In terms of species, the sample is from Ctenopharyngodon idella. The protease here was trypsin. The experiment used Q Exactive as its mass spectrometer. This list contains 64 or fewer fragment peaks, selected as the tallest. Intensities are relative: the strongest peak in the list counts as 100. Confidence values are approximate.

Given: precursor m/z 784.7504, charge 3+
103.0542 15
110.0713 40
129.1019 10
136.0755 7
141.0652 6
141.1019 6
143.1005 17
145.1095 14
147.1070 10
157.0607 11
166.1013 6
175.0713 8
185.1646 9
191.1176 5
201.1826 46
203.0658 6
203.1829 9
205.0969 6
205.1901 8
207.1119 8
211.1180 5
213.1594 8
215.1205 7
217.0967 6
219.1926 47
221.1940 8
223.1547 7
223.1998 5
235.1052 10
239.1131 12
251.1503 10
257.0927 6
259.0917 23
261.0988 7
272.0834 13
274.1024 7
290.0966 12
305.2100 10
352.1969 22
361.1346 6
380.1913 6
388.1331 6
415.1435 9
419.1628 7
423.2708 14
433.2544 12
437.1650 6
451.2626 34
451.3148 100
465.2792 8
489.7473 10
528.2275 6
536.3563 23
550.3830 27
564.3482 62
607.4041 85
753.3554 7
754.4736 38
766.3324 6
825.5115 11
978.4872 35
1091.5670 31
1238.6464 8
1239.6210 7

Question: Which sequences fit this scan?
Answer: VLTHIPDSDLFSSDAFGVK(+304.21) [0.99]

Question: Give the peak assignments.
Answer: 110.07 = immonium H, 157.06 = internal SS-H2O, 175.07 = internal SS, 185.16 = a2, 203.07 = internal DS, 205.10 = internal FG, 207.11 = internal FS-CO, 211.12 = internal TH-CO, 213.16 = b2, 217.10 = internal FS-H2O, 223.15 = internal HI-CO, 235.11 = internal FS, 239.11 = internal TH, 251.15 = internal HI, 274.10 = internal SDA, 290.10 = internal SSD, 305.21 = whole tag, 352.20 = internal LTH, 361.13 = internal SSDA, 415.14 = internal PDSD, 423.27 = a4, 433.25 = b4-H2O, 437.17 = internal FSSD, 451.26 = b4, 451.31 = y1, 465.28 = internal LTHI, 489.75 = b9++, 528.23 = internal PDSDL, 536.36 = a5, 550.38 = y2, 564.35 = b5, 607.40 = y3, 754.47 = y4, 825.51 = y5, 978.49 = b9, 1091.57 = b10, 1238.65 = b11

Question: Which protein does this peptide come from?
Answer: Serotransferrin (B3VQI2), residues 271 to 289; number of other genes with the same peptide: 1.

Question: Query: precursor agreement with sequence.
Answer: Compared with the calculated m/z (784.7511), the error amounts to -0.9 ppm.

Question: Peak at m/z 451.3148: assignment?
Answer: The identity of the m/z 451.3148 peak is y1: the last residue (K), charge 1+.

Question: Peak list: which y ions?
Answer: y1, y2, y3, y4 and y5.